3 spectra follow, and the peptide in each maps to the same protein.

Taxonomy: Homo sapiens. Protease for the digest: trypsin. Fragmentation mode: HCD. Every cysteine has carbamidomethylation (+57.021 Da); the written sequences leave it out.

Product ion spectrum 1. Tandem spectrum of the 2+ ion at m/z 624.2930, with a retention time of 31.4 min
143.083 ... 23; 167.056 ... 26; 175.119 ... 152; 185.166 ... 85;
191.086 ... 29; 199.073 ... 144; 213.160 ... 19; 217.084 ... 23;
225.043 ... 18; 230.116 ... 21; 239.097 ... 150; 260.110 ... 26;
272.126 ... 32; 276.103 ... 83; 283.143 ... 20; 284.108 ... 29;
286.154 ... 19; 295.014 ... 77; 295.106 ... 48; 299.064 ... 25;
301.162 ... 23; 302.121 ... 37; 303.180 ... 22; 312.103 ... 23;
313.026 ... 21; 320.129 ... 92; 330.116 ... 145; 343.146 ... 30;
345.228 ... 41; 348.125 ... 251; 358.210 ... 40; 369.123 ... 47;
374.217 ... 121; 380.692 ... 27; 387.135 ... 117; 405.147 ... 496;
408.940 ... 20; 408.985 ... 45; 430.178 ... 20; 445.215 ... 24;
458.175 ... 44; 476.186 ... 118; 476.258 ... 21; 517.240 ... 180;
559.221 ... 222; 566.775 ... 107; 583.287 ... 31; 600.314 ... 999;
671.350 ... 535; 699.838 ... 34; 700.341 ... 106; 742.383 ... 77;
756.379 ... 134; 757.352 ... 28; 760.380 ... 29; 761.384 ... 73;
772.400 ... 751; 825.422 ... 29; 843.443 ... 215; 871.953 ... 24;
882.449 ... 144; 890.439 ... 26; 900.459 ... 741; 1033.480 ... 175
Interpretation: [+42.0106]-SSMGATAPEAQR (confidence 0.99)
Fragment matches: 600.314 = y5; 772.400 = y7; 900.459 = y9; 671.350 = y6; 405.147 = b4; 348.125 = b3; 559.221 = b6-H2O; 843.443 = y8; 175.119 = y1; 330.116 = b3-H2O; 882.449 = y9-H2O; 199.073 = b2-H2O; 374.217 = y3; 476.186 = b5; 387.135 = b4-H2O; 320.129 = a3; 276.103 = int SMG; 458.175 = b5-H2O; 583.287 = y5-NH3; 825.422 = y8-H2O; 260.110 = int MGA; 217.084 = b2; 303.180 = y2; 230.116 = int GAT; 286.154 = y2-NH3

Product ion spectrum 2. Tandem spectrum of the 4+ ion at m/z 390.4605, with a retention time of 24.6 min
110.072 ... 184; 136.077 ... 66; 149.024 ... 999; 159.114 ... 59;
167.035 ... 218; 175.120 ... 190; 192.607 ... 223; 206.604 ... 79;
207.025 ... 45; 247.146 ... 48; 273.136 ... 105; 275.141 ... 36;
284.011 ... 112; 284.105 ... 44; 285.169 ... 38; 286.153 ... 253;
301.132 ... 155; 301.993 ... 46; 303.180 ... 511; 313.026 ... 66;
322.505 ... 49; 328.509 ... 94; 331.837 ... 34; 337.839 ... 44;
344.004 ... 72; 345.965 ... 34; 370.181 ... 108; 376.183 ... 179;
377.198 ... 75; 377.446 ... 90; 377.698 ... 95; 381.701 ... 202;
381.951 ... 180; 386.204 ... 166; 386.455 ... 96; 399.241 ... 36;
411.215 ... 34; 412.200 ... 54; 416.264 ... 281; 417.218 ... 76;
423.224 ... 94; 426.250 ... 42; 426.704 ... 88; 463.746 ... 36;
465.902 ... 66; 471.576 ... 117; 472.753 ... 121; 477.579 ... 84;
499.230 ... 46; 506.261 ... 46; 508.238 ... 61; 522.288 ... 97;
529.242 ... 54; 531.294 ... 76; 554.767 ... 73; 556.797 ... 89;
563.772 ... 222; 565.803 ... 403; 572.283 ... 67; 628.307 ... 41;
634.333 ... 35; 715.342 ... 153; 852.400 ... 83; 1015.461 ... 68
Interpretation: KYHSVRQEDLQR (confidence 0.99)
Fragment matches: 303.180 = y2; 565.803 = y9++; 416.264 = y3; 286.153 = y2-NH3; 563.772 = b9-NH3++; 175.120 = y1; 110.072 = Imm-H; 386.204 = parent-NH3++++; 301.132 = int YH; 472.753 = y7++; 273.136 = int YH-CO; 522.288 = y8++; 386.455 = parent-NH3++++ isotope; 423.224 = y10+++; 556.797 = y9-H2O++; 477.579 = y11+++; 206.604 = b3-NH3++; 531.294 = y4; 572.283 = b9++; 136.077 = Imm-Y; 529.242 = int RQED; 412.200 = b3-NH3; 499.230 = b4-NH3; 506.261 = b8-NH3++; 285.169 = y2-H2O; 463.746 = y7-H2O++; 275.141 = b2-NH3; 399.241 = y3-NH3; 634.333 = y10++; 411.215 = b3-H2O

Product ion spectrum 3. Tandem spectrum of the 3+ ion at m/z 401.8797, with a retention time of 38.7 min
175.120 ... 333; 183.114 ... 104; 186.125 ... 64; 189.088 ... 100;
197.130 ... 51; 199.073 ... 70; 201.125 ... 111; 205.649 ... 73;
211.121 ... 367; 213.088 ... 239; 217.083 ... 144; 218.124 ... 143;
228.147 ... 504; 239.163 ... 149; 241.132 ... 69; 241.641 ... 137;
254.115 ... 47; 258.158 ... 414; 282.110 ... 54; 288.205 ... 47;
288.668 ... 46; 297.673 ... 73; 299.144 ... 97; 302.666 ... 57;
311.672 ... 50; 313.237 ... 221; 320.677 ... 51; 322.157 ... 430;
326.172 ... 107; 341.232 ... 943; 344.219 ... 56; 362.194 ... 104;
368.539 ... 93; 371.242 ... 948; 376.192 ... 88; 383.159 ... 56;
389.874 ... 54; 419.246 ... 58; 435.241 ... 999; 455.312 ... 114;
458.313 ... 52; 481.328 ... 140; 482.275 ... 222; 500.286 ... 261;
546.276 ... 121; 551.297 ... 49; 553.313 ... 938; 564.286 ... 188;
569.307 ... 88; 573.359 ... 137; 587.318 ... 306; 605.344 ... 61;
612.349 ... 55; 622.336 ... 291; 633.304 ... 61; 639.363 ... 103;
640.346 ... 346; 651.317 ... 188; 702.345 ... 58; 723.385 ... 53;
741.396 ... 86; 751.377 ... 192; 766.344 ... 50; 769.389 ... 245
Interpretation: ARLPDSELM[+15.9949]R (confidence 0.99)
Fragment matches: 435.241 = y3; 371.242 = y3-CH4SO; 341.232 = b3; 553.313 = b5; 228.147 = b2; 322.157 = y2; 258.158 = y2-CH4SO; 211.121 = b2-NH3; 640.346 = b6; 175.120 = y1; 587.318 = y5-CH4SO; 622.336 = b6-H2O; 500.286 = y4-CH4SO; 769.389 = b7; 213.088 = int PD; 482.275 = int RLPD; 313.237 = a3; 751.377 = b7-H2O; 564.286 = y4; 651.317 = y5; 217.083 = int SE; 218.124 = y3++; 546.276 = y4-H2O; 326.172 = int LPD; 189.088 = int SE-CO; 376.192 = b7-H2O++; 741.396 = a7; 199.073 = int SE-H2O; 186.125 = y3-CH4SO++; 633.304 = y5-H2O; 702.345 = y6-CH4SO; 612.349 = a6; 320.677 = b6++; 766.344 = y6; 311.672 = b6-H2O++

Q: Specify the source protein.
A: Protrudin (ZFYVE27, Q5T4F4).

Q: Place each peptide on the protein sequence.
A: ARLPDSELMR (115-124), KYHSVRQEDLQR (126-137), SSMGATAPEAQR (385-396).

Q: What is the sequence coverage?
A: Sequence coverage is 8% (34 of 411 residues).